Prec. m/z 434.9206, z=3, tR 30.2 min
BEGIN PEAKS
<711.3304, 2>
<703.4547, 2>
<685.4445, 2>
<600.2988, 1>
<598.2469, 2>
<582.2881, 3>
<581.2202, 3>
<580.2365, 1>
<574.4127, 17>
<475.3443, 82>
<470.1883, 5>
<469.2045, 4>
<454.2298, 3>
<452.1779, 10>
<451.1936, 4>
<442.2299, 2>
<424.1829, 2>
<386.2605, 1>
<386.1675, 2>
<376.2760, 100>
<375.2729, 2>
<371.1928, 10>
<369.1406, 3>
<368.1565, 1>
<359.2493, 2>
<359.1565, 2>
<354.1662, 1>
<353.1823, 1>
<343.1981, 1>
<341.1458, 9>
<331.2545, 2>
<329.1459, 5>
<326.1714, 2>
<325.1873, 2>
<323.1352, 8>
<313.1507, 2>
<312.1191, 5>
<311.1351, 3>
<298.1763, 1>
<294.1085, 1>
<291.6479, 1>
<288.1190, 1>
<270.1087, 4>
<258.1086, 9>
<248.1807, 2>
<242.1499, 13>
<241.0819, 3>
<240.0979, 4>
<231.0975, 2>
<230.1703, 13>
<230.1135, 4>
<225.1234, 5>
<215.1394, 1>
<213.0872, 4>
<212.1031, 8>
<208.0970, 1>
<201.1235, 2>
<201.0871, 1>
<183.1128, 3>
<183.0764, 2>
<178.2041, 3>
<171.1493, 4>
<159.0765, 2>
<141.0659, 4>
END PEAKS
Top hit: IQEAGTEVVK[TMT6plex] (99%)
Calculated monoisotopic mass: 1301.7394 Da
Matched intensity: 77%
Backbone bonds with an ion: 7 of 9
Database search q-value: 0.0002
Protein match: Malate dehydrogenase, mitochondrial (Mdh2, P08249)
Species: Mus musculus
Order not shown by the fragments: I1-Q2, G5-T6
Ions assigned: {"internal GT-H2O": 141.07, "internal GT": 159.08, "internal EA-H2O": 183.08, "internal EA": 201.09, "internal AGT-H2O": 212.10, "internal TE-H2O": 213.09, "b2-NH3": 225.12, "internal AGT": 230.11, "whole tag": 230.17, "internal TE": 231.10, "internal QE-H2O": 240.10, "b2": 242.15, "internal QE": 258.11, "internal GTE-H2O": 270.11, "internal GTE": 288.12, "internal QEA-H2O": 311.14, "internal QEA": 329.15, "a3": 343.20, "b3-H2O": 353.18, "b3-NH3": 354.17, "internal EAGT": 359.16, "y1-NH3": 359.25, "b3": 371.19, "y1": 376.28, "internal QEAG": 386.17, "b4": 442.23, "y2": 475.34, "y3": 574.41, "b6-H2O": 582.29, "b6": 600.30, "y4-H2O": 685.44, "y4": 703.45, "b7-H2O": 711.33}

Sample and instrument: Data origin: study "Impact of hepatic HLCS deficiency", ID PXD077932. Biological source: Mus musculus. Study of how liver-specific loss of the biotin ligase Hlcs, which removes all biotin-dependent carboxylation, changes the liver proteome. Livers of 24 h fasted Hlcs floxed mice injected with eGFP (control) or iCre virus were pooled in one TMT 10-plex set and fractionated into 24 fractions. Experimental condition: run type: fraction series; material: liver; genotype: Hlcs floxed; time: 24 h fasted; tmt mix: eGFP-injected control and iCre-injected Hlcs liver knockout; fraction: 4. Proteolysis was carried out with trypsin. The measurements used Orbitrap Fusion Lumos as the mass spectrometer and HCD for fragmentation.